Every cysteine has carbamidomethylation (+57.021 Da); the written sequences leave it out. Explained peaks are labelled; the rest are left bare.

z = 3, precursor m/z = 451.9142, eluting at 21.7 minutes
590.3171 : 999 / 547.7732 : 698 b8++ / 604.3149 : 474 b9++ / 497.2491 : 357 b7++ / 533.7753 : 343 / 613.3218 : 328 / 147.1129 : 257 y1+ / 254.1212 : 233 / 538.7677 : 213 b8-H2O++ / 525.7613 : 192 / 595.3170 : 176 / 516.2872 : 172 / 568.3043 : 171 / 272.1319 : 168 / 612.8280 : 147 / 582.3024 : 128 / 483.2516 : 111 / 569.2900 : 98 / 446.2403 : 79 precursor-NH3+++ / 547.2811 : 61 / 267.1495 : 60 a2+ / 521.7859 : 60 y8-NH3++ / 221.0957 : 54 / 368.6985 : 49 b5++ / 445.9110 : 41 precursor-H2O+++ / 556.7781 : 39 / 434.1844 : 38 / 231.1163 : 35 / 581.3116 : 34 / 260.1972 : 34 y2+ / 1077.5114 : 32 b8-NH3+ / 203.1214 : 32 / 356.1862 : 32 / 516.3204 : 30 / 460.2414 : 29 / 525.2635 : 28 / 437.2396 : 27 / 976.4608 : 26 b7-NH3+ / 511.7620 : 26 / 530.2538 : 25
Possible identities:
- FFRERQETLK (90%)
Modified residues: none
Molecular formula: C61H96N18O17
Calculated mass: 1352.7201 Da
Error: +0.5 ppm
Share of listed intensity explained: 39%
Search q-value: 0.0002
Observed mass: 1352.721 Da

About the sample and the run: Species listed for the study: Homo sapiens and Mus musculus. The sample: genotype: JMJD5 catalytically dead mutant. The proteins were cleaved with trypsin. How were the spectra acquired? On Orbitrap Fusion Lumos, using HCD.